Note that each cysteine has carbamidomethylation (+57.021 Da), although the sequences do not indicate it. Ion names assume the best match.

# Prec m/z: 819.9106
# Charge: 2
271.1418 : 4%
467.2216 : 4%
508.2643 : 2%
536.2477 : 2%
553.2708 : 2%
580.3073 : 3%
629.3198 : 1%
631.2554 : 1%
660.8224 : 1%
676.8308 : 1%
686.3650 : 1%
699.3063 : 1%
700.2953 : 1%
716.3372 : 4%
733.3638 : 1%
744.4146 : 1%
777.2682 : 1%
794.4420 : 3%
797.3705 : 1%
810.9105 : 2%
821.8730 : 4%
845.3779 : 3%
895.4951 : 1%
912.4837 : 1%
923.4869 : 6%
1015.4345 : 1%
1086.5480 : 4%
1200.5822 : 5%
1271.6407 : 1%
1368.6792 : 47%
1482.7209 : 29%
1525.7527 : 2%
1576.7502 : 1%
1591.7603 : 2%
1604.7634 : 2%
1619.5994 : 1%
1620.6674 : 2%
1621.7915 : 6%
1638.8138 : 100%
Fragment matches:
b3+: 271.1418
y3+: 467.2216
b6-NH3+: 536.2477
b6+: 553.2708
y4+: 580.3073
b7-NH3+: 699.3063
b7+: 716.3372
y11-NH3++: 733.3638
y5+: 794.4420
parent-H2O++: 810.9105
b8+: 845.3779
y6+: 923.4869
y7+: 1086.5480
y8+: 1200.5822
y9+: 1271.6407
y10+: 1368.6792
y11+: 1482.7209
parent+: 1638.8138
Suggested sequence: GVNPANYEK[hydroxyisobutyryl]LEYR 90%
Chemical formula: C73H111N19O24
Calculated mass: 1637.8049 Da
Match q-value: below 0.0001

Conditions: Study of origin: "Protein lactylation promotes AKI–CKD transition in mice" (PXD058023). Material from Mus musculus was analysed. Sample details: material: kidney. The protease used was trypsin. Acquisition was done on timsTOF Pro. Processing: isotope clusters collapsed and converted to charge 1; other peaks left as measured.